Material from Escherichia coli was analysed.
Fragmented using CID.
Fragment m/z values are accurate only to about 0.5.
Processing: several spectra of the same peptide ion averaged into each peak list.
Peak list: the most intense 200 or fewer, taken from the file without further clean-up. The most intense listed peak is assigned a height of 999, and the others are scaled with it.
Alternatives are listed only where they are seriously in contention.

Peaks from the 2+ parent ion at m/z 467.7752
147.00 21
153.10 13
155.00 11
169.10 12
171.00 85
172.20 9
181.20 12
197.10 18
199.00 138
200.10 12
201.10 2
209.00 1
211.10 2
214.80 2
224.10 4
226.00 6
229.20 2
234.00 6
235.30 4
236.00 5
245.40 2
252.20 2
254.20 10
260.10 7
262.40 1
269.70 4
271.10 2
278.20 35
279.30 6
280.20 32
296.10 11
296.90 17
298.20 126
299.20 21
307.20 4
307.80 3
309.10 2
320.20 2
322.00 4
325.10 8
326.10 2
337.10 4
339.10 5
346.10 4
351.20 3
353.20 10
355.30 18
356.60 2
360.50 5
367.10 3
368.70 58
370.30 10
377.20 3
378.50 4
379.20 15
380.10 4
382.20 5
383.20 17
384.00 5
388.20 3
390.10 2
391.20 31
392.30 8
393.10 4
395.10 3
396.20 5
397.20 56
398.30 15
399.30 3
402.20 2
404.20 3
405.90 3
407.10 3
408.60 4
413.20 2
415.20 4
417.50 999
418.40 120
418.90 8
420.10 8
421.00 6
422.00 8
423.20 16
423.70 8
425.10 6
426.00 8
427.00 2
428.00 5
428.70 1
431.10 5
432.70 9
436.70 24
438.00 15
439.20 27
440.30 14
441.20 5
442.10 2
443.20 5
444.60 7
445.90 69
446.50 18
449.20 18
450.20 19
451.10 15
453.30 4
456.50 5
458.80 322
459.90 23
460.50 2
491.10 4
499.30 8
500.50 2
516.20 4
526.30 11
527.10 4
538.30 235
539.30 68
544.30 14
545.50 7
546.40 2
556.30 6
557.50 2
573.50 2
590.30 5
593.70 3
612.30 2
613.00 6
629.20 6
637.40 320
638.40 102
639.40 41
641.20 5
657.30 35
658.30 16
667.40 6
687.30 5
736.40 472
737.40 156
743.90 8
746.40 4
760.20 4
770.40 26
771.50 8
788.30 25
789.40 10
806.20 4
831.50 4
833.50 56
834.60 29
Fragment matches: 147.00 [y1 +K], 278.20 [y2 +M], 391.20 [y3 +I], 538.30 [y4 +F], 637.40 [y5 +V], 736.40 [y6 +V], 368.70 [y6++], 833.50 [y7 +P], 417.50 [y7++], 199.00 [b2 +TP], 298.20 [b3 +V], 397.20 [b4 +V], 657.30 [b6 +FI], 788.30 [b7 +M], 280.20 [b3-H2O], 770.40 [b7-H2O], 171.00 [a2], 458.80 [precursor-H2O++], 392.30 [y3 isotope], 398.30 [b4 isotope], 539.30 [y4 isotope], 638.40 [y5 isotope], 658.30 [b6 isotope], 737.40 [y6 isotope], 771.50 [b7-H2O isotope], 789.40 [b7 isotope], 834.60 [y7 isotope]
Peptide: TPVVFIMK
Conf.: 99%
Modifications: none | Formula: C45H75N9O10S | Calculated monoisotopic mass: 933.5358 Da | Explained intensity: 77% | Protein: Dihydrolipoyllysine-residue acetyltransferase component of pyruvate dehydrogenase complex (aceF, P06959) | Organism: Escherichia coli | Order not shown by the fragments: none